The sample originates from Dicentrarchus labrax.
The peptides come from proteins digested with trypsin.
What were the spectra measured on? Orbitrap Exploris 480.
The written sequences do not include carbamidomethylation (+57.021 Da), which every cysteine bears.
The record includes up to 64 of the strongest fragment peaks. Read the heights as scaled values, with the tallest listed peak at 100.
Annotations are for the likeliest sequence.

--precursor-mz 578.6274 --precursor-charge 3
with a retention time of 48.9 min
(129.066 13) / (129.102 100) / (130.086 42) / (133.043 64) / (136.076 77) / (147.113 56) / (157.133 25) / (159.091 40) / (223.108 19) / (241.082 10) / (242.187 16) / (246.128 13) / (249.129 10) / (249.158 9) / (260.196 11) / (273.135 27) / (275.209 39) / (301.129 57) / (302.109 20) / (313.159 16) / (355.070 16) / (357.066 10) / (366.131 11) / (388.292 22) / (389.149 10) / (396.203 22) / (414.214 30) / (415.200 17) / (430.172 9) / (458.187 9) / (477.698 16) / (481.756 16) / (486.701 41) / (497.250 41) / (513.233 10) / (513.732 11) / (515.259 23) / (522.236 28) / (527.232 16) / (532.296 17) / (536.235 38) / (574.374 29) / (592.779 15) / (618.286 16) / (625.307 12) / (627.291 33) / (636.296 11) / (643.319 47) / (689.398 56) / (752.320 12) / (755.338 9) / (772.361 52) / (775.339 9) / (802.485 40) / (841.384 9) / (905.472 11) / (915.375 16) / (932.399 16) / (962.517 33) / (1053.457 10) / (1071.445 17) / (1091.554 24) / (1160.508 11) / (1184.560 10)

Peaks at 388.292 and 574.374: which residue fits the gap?
The spacing comes out at 186.082. That corresponds to tryptophan (W), residue mass 186.079.

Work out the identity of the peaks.
147.113,y1
275.209,y2
388.292,y3
574.374,y4
689.398,y5
802.485,y6
962.517,y7
481.756,y7^2+
1091.554,y8
301.129,b2
414.214,b3
515.259,b4
643.319,b5
772.361,b6
932.399,b7
1160.508,b9
129.102,y1-18
130.086,y1-17
396.203,b3-18
497.250,b4-18
249.129,b4-18^2+
625.307,b5-18
313.159,b5-18^2+
755.338,b6-17
915.375,b7-17
458.187,b7-17^2+
273.135,a2
242.187,internal-LK
389.149,internal-CID
415.200,internal-IDW
133.043,imm. C(cam)
136.076,imm. Y
159.091,imm. W

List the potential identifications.
HYLTQECIDWLKK [99%]

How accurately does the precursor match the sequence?
Against the calculated m/z of 578.6275, the error is -0.2 ppm.